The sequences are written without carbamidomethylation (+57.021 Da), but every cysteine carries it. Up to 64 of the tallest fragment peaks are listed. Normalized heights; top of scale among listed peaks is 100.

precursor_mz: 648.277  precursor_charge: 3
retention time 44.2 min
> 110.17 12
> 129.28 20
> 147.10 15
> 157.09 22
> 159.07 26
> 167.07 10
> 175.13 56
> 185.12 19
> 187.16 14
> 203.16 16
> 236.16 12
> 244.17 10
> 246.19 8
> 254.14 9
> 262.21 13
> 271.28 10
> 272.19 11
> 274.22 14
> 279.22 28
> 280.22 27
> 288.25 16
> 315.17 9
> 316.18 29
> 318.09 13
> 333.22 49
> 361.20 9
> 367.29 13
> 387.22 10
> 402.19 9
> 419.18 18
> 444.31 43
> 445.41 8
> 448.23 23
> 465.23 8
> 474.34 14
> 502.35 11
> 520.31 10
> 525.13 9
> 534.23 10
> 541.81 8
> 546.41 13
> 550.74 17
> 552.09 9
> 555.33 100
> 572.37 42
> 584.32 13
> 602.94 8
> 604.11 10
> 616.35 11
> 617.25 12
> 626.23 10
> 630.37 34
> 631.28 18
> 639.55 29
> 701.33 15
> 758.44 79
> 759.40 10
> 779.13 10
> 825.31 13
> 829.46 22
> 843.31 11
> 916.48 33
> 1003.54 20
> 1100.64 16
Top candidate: SDDM[+15.9949]SM[+15.9949]GSPSSAGEQGVLR (confidence 99%)
Theoretical neutral mass: 1941.8044 Da
Explained intensity: 52%
Precursor neutral mass: 1941.809 Da
Assigned peaks:
175.13 y(1)
288.25 y(2)
387.22 y(3)
444.31 y(4)
572.37 y(5)
701.33 y(6)
758.44 y(7)
829.46 y(8)
916.48 y(9)
1003.54 y(10)
502.35 y(10)^2
1100.64 y(11)
550.74 y(11)^2
203.16 b(2)
318.09 b(3)
465.23 b(4)
552.09 b(5)
843.31 b(8)
779.13 b(16)^2
157.09 y(1)-18
555.33 y(5)-17
541.81 y(11)-18^2
185.12 b(2)-18
825.31 b(8)-18
584.32 b(12)-18^2
445.41 y(4) M+1
759.40 y(7) M+1

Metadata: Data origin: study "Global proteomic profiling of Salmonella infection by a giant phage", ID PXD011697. The sample derives from Salmonella phage SPN3US. Sample conditions: material: cells; medium: M9CA medium with glucose. Enzyme: trypsin. Note that the instrument was Orbitrap Fusion Lumos. The fragment scans are low resolution (about ±0.5 m/z).